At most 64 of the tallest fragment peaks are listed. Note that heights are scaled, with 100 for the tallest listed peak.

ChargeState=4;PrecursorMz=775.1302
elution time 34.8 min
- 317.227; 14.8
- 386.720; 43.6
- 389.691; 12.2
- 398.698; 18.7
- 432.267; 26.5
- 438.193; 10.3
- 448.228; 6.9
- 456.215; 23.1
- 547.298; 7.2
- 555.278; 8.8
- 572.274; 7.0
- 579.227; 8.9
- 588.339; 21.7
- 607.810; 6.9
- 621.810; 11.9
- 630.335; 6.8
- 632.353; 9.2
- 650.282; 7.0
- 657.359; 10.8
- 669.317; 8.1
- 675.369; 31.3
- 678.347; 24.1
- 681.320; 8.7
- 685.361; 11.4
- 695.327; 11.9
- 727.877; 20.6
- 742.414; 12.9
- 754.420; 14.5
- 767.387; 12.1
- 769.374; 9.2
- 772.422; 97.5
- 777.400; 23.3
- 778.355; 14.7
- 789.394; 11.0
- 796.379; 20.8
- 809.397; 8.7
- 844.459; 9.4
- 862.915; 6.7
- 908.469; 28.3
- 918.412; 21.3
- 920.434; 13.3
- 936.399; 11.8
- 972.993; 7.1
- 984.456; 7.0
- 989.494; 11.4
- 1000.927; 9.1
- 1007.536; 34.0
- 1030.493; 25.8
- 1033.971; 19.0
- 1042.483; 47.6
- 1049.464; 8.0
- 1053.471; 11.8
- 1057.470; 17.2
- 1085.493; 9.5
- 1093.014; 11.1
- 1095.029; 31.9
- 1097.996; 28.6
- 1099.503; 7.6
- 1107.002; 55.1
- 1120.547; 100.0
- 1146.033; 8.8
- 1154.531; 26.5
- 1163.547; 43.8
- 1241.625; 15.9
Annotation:
y6	588.339
y7	675.369
y8	772.422
y8^2	386.720
b8	844.459
b9	1007.536
b11	1241.625
b12^2	678.347
b13^2	727.877
b14^2	777.400
b16^2	908.469
b17^2	972.993
b18^2	1042.483
b18^3	695.327
b19^2	1107.002
b20^2	1163.547
b27^3	984.456
y7-18	657.359
y8-18	754.420
y16-18^2	862.915
b18-17^2	1033.971
b19-18^2	1097.996
b20-18^2	1154.531
PHNVV internal	547.298
PSGVDV internal	555.278
Best candidate: IVFKNNAGYPHNVVFDEDEIPSGVDVAK and an aluminium ion in place of three protons (+23.958 Da), position not fixed by the fragments
Estimated confidence: 0.90
Protein: Plastocyanin major isoform, chloroplastic (DRT112, P42699) | Protein's organism: Arabidopsis thaliana

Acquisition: The sample was obtained from Arabidopsis thaliana. Sample details: strain: Col-0; time: 2.5 weeks growth; medium: soil, 16 hour photoperiod. Enzymatic digestion was performed using trypsin. Spectrometer: Q Exactive.